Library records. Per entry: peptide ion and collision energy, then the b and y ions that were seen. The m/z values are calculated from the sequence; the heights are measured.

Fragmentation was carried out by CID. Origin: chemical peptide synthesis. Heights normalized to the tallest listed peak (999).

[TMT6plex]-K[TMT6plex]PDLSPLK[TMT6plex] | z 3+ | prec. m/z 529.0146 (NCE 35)
293.710 110 y3 2+
376.276 70 y1
400.258 999 b3 2+
456.800 90 b4 2+
489.360 30 y2
500.316 300 b5 2+
586.413 220 y3
587.428 110 b1
605.384 30 b7 2+
673.445 70 y4
786.529 320 y5
799.508 10 b3
998.608 50 y7
999.624 50 b5

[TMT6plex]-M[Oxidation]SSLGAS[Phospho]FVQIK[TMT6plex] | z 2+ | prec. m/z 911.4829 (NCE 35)
376.276 120 y1
377.206 40 b1
464.238 10 b2
489.360 40 y2
551.270 20 b3
617.418 60 y3
636.352 30 y9 2+
664.354 40 b4
679.868 10 y10 2+
716.487 30 y4
721.375 10 b5
723.384 110 y11 2+
792.412 30 b6
863.555 999 y5
1030.554 20 y6
1158.612 30 y8
1205.547 30 b9
1271.696 10 y9
1333.606 20 b10
1446.690 40 b11

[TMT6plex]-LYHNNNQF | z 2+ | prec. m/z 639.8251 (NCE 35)
294.145 30 y2
343.254 40 b1
379.213 40 b4 2+
408.188 30 y3
436.235 100 b5 2+
493.256 360 b6 2+
506.318 150 b2
522.231 20 y4
557.286 999 b7 2+
643.377 50 b3
757.419 100 b4
773.333 50 y6
871.462 110 b5
936.396 20 y7
985.505 110 b6

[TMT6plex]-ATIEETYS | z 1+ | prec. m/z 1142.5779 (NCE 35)
402.255 290 b2
515.339 360 b3
628.246 10 y5
644.382 669 b4
773.424 999 b5
842.378 50 y7
874.472 789 b6
1037.535 310 b7

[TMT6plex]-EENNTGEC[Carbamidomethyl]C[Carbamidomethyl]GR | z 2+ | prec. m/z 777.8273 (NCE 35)
359.213 315 b1
420.160 53 y7 2+
488.255 579 b2
534.203 158 y9 2+
552.202 631 y4
602.298 368 b3
716.341 631 b4
738.266 736 y6
817.389 368 b5
839.313 263 y7
874.410 210 b6
953.356 158 y8
1003.453 999 b7
1067.399 579 y9
1163.484 105 b8
1196.442 263 y10
1380.536 158 b10

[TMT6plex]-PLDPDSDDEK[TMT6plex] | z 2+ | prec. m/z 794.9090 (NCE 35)
376.276 81 y1
440.307 70 b2
505.318 232 y2
555.334 999 b3
620.345 139 y3
631.801 12 y9 2+
652.387 12 b4
735.372 23 y4
767.414 221 b5
822.404 232 y5
937.431 12 y6
969.473 93 b7
1034.484 906 y7
1084.500 151 b8
1149.511 35 y8
1213.542 35 b9

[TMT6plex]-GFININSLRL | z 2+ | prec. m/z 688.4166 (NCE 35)
287.192 80 b1
288.203 40 y2
401.287 40 y3
434.260 230 b2
471.790 40 y8 2+
488.319 160 y4
547.344 200 b3
602.362 120 y5
622.869 999 b9 2+
661.387 420 b4
715.446 70 y6
774.471 300 b5
829.489 220 y7
888.514 210 b6
942.573 170 y8
975.546 190 b7
1088.630 120 b8
1089.641 180 y9

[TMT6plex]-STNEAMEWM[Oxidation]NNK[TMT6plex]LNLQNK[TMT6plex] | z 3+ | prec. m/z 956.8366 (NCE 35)
376.276 666 y1
658.427 666 y7 2+
661.335 333 b4
715.448 333 y8 2+
731.461 333 y4
732.373 333 b5
772.470 333 y9 2+
845.504 999 y5
939.027 999 y11 2+
992.456 666 b7
1069.524 333 b14 2+
1226.130 333 y16 2+
1315.846 333 y7
1325.570 999 b9

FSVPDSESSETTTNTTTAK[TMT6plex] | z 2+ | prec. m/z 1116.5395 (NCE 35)
376.276 999 y1
447.313 651 y2
548.361 70 y3
584.325 23 y9 2+
633.288 70 b6
649.408 116 y4
735.878 23 y12 2+
750.456 116 y5
800.399 46 y13 2+
864.499 186 y6
901.429 70 y15 2+
936.395 46 b9
949.955 883 y16 2+
965.547 186 y7
999.489 70 y17 2+
1043.005 46 y18 2+
1065.437 46 b10
1066.594 418 y8
1166.485 46 b11
1167.642 209 y9
1267.532 23 b12
1296.684 70 y10
1383.716 116 y11
1470.749 46 y12
1482.623 23 b14
1856.803 70 b18

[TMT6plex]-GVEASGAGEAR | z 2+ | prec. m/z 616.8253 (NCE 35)
175.119 40 y1
246.156 539 y2
252.132 20 y5 2+
287.192 110 b1
359.678 120 y8 2+
375.199 20 y3
386.260 150 b2
432.220 20 y4
503.257 80 y5
515.303 440 b3
560.279 180 y6
586.340 529 b4
647.311 90 y7
673.372 140 b5
718.348 340 y8
730.393 200 b6
801.430 210 b7
847.390 170 y9
858.452 180 b8
946.459 70 y10
987.494 999 b9
1058.532 240 b10